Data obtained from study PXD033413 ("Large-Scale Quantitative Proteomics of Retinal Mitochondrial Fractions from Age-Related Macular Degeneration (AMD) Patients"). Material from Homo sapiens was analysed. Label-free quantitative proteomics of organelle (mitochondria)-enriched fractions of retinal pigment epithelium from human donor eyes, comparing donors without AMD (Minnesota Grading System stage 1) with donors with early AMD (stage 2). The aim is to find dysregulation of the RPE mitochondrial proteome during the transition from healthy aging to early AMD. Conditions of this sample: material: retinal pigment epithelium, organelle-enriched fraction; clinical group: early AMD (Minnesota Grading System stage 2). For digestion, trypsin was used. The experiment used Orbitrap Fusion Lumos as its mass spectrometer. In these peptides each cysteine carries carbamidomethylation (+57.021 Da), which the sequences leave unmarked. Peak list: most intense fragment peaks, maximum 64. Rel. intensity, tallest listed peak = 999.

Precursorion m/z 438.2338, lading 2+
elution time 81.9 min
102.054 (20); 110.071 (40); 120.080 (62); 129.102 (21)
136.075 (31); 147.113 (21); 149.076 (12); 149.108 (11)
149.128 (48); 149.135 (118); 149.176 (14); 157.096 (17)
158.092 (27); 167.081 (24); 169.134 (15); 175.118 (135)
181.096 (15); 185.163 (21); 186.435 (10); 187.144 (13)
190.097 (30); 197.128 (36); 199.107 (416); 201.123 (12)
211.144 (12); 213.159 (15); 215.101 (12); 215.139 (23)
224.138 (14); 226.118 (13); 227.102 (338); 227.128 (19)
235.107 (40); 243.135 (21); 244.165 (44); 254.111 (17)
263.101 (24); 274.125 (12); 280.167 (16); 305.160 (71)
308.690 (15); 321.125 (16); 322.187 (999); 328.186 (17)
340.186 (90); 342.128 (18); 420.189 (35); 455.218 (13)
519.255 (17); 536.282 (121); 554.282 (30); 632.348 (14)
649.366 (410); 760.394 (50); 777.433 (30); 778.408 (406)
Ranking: {"PELVDFR": 0.98}
Molecular formula: C40H62N10O12
Calculated mass: 874.4549 Da
Mass error: -2.1 ppm
Explained intensity: 82%
Cleavages seen: 5 of 6
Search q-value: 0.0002
Organism: Homo sapiens
Residues the ladder does not order: V4-D5
Peak identities: 175.118 (y1) | 322.187 (y2) | 536.282 (y4) | 649.366 (y5) | 778.408 (y6) | 227.102 (b2) | 340.186 (b3) | 554.282 (b5) | 158.092 (y1-17) | 305.160 (y2-17) | 420.189 (y3-17) | 519.255 (y4-17) | 760.394 (y6-18) | 199.107 (a2) | 185.163 (internal LV-28) | 213.159 (internal LV) | 215.101 (internal VD) | 215.139 (internal EL-28) | 235.107 (internal DF-28) | 243.135 (internal EL) | 263.101 (internal DF) | 328.186 (internal LVD) | 102.054 (imm(E)) | 120.080 (imm(F))